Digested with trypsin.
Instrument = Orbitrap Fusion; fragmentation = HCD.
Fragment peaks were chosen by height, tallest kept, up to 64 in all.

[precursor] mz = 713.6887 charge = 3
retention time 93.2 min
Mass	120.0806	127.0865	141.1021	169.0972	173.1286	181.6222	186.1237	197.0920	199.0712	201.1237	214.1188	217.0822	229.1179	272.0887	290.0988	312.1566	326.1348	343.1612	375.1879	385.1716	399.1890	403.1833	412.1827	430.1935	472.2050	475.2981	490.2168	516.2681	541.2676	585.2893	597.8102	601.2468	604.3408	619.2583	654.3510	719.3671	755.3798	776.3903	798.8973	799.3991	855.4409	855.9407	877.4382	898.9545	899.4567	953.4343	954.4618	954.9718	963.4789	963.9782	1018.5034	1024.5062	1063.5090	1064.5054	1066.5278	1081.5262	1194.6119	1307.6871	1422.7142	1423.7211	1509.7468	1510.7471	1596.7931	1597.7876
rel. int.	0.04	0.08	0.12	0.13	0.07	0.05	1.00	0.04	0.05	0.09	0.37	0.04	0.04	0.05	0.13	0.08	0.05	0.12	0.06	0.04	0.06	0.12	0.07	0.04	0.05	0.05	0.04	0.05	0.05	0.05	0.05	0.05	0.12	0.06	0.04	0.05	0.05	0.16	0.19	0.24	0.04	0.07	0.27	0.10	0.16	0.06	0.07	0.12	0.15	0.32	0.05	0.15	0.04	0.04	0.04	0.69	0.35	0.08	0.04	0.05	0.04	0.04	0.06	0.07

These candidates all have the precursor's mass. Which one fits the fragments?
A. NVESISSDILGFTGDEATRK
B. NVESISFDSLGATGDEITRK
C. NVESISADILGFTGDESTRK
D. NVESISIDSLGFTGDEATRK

A
b and y ions matched in the spectrum: 23 for A, 10 for B, 10 for C and 20 for D.

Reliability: confident, 99%
Annotation:
m/z 120.0806: imm. F
m/z 173.1286: int SI-28
m/z 186.1237: a2
m/z 197.0920: b2-17
m/z 199.0712: int ES-18
m/z 201.1237: int SI
m/z 214.1188: b2
m/z 217.0822: int ES
m/z 229.1179: int VE
m/z 272.0887: int SSD-18
m/z 290.0988: int SSD
m/z 326.1348: b3-17
m/z 343.1612: b3
m/z 375.1879: int SISS
m/z 403.1833: int ISSD
m/z 412.1827: b4-18
m/z 430.1935: b4
m/z 475.2981: y4
m/z 541.2676: y10^2
m/z 597.8102: y11^2
m/z 604.3408: y5
m/z 654.3510: y12^2
m/z 719.3671: y6
m/z 755.3798: y14^2
m/z 776.3903: y7
m/z 798.8973: y15^2
m/z 799.3991: y15^2 isotope
m/z 855.4409: y16^2
m/z 855.9407: y16^2 isotope
m/z 877.4382: y8
m/z 898.9545: y17^2
m/z 899.4567: y17^2 isotope
m/z 954.9718: y18-17^2
m/z 963.4789: y18^2
m/z 963.9782: y18^2 isotope
m/z 1024.5062: y9
m/z 1063.5090: y10-18
m/z 1064.5054: y10-17
m/z 1081.5262: y10
m/z 1194.6119: y11
m/z 1307.6871: y12
m/z 1422.7142: y13
m/z 1423.7211: y13 isotope
m/z 1509.7468: y14
m/z 1510.7471: y14 isotope
m/z 1596.7931: y15
m/z 1597.7876: y15 isotope